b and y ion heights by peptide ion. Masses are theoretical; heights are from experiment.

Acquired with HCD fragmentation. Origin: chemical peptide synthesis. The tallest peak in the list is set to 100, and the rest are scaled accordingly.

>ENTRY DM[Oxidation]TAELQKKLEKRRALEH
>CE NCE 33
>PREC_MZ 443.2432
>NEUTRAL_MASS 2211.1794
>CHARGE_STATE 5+
ProductMz,rel. int. (%),Ion
156.077,100,y1
263.070,6,b2
303.851,26,y7+++
364.117,1,b3
384.560,3,y9+++
427.258,8,y10+++
455.272,10,y7++
469.956,8,y11+++
512.642,2,y12+++
519.794,2,y8++
529.956,2,b13+++
550.337,12,y13+++
576.336,5,y9++
593.351,15,y14+++
617.030,12,y15+++
640.383,11,y10++
704.431,8,y11++
768.460,5,y12++
825.002,2,y13++
END

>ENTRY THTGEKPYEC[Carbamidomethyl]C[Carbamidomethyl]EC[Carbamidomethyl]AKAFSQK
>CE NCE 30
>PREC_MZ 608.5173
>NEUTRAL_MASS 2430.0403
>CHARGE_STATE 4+
ProductMz,rel. int. (%),Ion
147.113,12,y1
239.114,80,b2
275.171,1,y2
340.162,11,b3
354.706,2,y6++
362.203,5,y3
376.190,1,b7++
390.224,1,y7++
397.183,1,b4
457.722,2,b8++
470.239,7,y8++
509.272,6,y4
522.243,1,b9++
526.226,6,b5
580.309,17,y5
593.250,25,y14+++
602.259,5,b10++
614.776,4,y10++
635.948,11,y15+++
641.599,1,b16+++
654.321,5,b6
678.962,2,y16+++
682.274,3,b11++
690.622,2,b17+++
694.791,9,y11++
697.969,20,y17+++
708.404,6,y6
719.633,4,b18+++
731.652,100,y18+++
746.795,5,b12++
759.313,14,y12++
762.319,4,b19+++
777.338,3,y19+++
779.441,4,y7
826.811,3,b13++
840.844,8,y13++
862.329,6,b14++
889.371,32,y14++
939.472,3,y8
953.418,3,y15++
END

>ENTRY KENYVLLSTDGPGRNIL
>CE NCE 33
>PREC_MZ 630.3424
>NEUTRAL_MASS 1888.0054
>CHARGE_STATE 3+
ProductMz,rel. int. (%),Ion
132.102,40,y1
245.186,7,y2
258.145,8,b2
268.129,1,b4++
317.663,7,b5++
335.206,37,y6++
363.716,10,y7++
372.188,8,b3
374.205,7,b6++
430.747,2,b7++
474.263,5,b8++
515.330,3,y4
535.251,25,b4
572.352,21,y5
634.320,62,b5
669.404,59,y6
726.426,100,y7
747.404,96,b6
765.899,5,b14++
816.441,2,y15++
822.921,19,b15++
841.453,32,y8
860.488,28,b7
879.463,3,b16++
942.500,14,y9
947.520,6,b8
1029.532,21,y10
1048.567,2,b9
1142.616,2,y11
1163.594,4,b10
END

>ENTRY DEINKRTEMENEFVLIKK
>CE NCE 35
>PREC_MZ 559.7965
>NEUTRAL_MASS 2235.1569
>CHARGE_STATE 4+
ProductMz,rel. int. (%),Ion
147.113,46,y1
194.650,2,y3++
245.077,66,b2
251.192,17,y4++
275.208,87,y2
300.726,13,y5++
358.161,9,b3
374.260,8,y6++
388.292,48,y3
416.196,1,b10+++
429.227,2,b7++
438.781,1,y7++
454.210,1,b11+++
472.204,3,b4
493.749,7,b8++
495.803,1,y8++
497.224,3,b12+++
501.376,100,y4
559.269,13,b9++
588.994,1,y14+++
600.444,60,y5
623.790,34,b10++
627.008,2,y15+++
664.703,3,y16+++
680.812,58,b11++
745.333,66,b12++
747.513,15,y6
756.400,2,b6
818.867,12,b13++
868.401,2,b14++
876.555,2,y7
986.490,4,b8
1117.531,2,b9
1246.573,1,b10
END

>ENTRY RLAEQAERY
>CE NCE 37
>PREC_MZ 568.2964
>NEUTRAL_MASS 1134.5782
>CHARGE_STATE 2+
ProductMz,rel. int. (%),Ion
182.081,29,y1
235.640,1,b4++
270.192,9,b2
299.669,9,b5++
335.188,4,b6++
338.182,56,y2
341.230,14,b3
399.709,2,b7++
467.225,6,y3
470.272,69,b4
477.759,56,b8++
538.262,18,y4
598.331,59,b5
666.321,39,y5
669.368,61,b6
795.363,17,y6
798.410,100,b7
866.400,64,y7
979.484,51,y8
END

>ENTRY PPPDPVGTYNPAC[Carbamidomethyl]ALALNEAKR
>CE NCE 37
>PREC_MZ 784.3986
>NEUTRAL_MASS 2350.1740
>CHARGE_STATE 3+
ProductMz,rel. int. (%),Ion
175.119,78,y1
407.193,78,b4
603.314,25,b6
617.337,40,y5
730.421,54,y6
761.383,26,b8
801.458,100,y7
914.542,75,y8
924.446,26,b9
985.579,63,y9
1038.489,64,b10
1145.609,88,y10
1313.699,58,y12
END

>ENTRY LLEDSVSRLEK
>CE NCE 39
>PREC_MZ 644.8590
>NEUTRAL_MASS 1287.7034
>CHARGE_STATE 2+
ProductMz,rel. int. (%),Ion
147.113,31,y1
227.175,41,b2
276.155,6,y2
356.218,3,b3
389.239,7,y3
409.740,2,y7++
471.245,2,b4
531.775,3,y9++
545.341,6,y4
588.317,6,y10++
632.373,31,y5
731.441,15,y6
818.473,77,y7
900.479,3,b8
933.500,65,y8
1062.543,100,y9
1142.605,5,b10
1175.627,18,y10
END

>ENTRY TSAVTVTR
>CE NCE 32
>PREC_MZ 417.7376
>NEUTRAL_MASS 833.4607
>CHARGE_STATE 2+
ProductMz,rel. int. (%),Ion
175.119,93,y1
189.087,26,b2
260.124,13,b3
276.167,8,y2
375.235,12,y3
476.283,100,y4
575.351,69,y5
646.388,94,y6
733.420,29,y7
END

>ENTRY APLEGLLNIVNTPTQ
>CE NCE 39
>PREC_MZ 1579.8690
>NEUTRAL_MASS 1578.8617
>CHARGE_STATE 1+
ProductMz,rel. int. (%),Ion
147.076,39,y1
169.097,56,b2
248.124,41,y2
282.181,38,b3
345.177,86,y3
411.224,69,b4
446.225,18,y4
468.245,69,b5
581.329,100,b6
694.413,55,b7
808.456,62,b8
921.540,14,b9
END

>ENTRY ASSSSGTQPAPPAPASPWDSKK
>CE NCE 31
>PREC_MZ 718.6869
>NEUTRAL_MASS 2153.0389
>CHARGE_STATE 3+
ProductMz,rel. int. (%),Ion
147.113,3,y1
159.076,9,b2
246.108,1,b3
275.208,1,y2
333.140,2,b4
362.240,7,y3
380.703,3,y6++
420.173,2,b5
424.219,3,y7++
508.264,18,y9++
543.783,1,y10++
578.242,1,b7
592.309,4,y11++
640.835,100,y12++
676.354,2,y13++
706.300,8,b8
724.880,8,y14++
760.399,9,y6
788.910,1,y15++
803.353,1,b9
847.431,6,y7
867.944,2,y17++
874.390,6,b10
911.460,2,y18++
918.468,3,y8
954.976,1,y19++
971.443,1,b11
998.492,2,y20++
1015.521,18,y9
1042.008,1,y21++
1086.558,3,y10
1139.533,1,b13
1183.611,10,y11
1280.663,18,y12
1351.700,1,y13
1448.753,3,y14
END